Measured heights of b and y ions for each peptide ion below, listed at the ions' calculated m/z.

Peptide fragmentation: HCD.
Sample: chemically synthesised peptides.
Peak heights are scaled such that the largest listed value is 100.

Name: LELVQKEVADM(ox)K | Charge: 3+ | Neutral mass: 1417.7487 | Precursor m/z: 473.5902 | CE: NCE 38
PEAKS
147.11 36 "y(1)"
243.13 100 "b(2)"
294.15 51 "y(2)"
356.22 11 "b(3)"
356.22 11 "b(6)++"
409.18 18 "y(3)"
418.71 3 "y(7)++"
480.21 29 "y(4)"
532.28 6 "y(9)++"
579.28 21 "y(5)"
588.82 4 "y(10)++"
653.34 10 "y(11)++"
708.32 18 "y(6)"
836.42 20 "y(7)"
840.48 3 "b(7)"
964.48 7 "y(8)"
1063.55 4 "y(9)"

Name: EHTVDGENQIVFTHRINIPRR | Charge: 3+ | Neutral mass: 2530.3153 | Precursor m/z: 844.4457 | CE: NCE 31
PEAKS
175.12 55 "y(1)"
267.11 100 "b(2)"
368.16 24 "b(3)"
467.22 5 "b(4)"
581.85 4 "y(9)++"
582.25 13 "b(5)"
655.38 9 "y(10)++"
655.40 9 "y(5)"
704.92 6 "y(11)++"
761.46 4 "y(12)++"
825.49 8 "y(13)++"
882.51 9 "y(14)++"
947.03 7 "y(15)++"
975.54 48 "y(16)++"
1033.06 35 "y(17)++"
1082.59 24 "y(18)++"
1133.11 39 "y(19)++"
1179.11 5 "b(20)++"

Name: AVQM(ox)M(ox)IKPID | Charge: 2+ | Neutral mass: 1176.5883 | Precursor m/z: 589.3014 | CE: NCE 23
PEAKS
134.04 2 "y(1)"
171.11 12 "b(2)"
247.13 2 "y(2)"
299.17 12 "b(3)"
344.18 66 "y(3)"
366.70 1 "y(6)++"
417.71 3 "b(7)++"
440.22 1 "y(7)++"
446.21 6 "b(4)"
466.24 14 "b(8)++"
472.28 29 "y(4)"
504.25 100 "y(8)++"
522.78 35 "b(9)++"
553.78 8 "y(9)++"
585.36 7 "y(5)"
593.24 11 "b(5)"
706.33 42 "b(6)"
732.40 9 "y(6)"
834.42 32 "b(7)"
879.43 21 "y(7)"
931.47 1 "b(8)"
1007.49 16 "y(8)"
1044.56 1 "b(9)"

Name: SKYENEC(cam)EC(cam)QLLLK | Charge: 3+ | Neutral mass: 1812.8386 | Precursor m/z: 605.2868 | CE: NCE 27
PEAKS
147.11 86 "y(1)"
216.13 59 "b(2)"
243.69 1 "y(4)++"
260.20 86 "y(2)"
307.72 1 "y(5)++"
311.65 4 "b(5)++"
373.28 54 "y(3)"
376.17 31 "b(6)++"
379.20 14 "b(3)"
387.73 22 "y(6)++"
452.25 5 "y(7)++"
456.18 6 "b(7)++"
486.36 40 "y(4)"
508.24 31 "b(4)"
520.70 6 "b(8)++"
532.27 31 "y(8)++"
596.79 4 "y(9)++"
600.72 5 "b(9)++"
614.42 41 "y(5)"
622.28 23 "b(5)"
653.81 6 "y(10)++"
664.75 11 "b(10)++"
718.33 1 "y(11)++"
721.29 16 "b(11)++"
751.33 35 "b(6)"
774.45 100 "y(6)"
777.83 4 "b(12)++"
799.86 6 "y(12)++"
834.37 1 "b(13)++"
863.91 2 "y(13)++"
903.50 62 "y(7)"
911.36 11 "b(7)"
1040.40 10 "b(8)"
1063.53 25 "y(8)"
1192.57 2 "y(9)"
1200.43 3 "b(9)"
1306.61 2 "y(10)"
1328.49 4 "b(10)"
1441.57 3 "b(11)"
1554.66 1 "b(12)"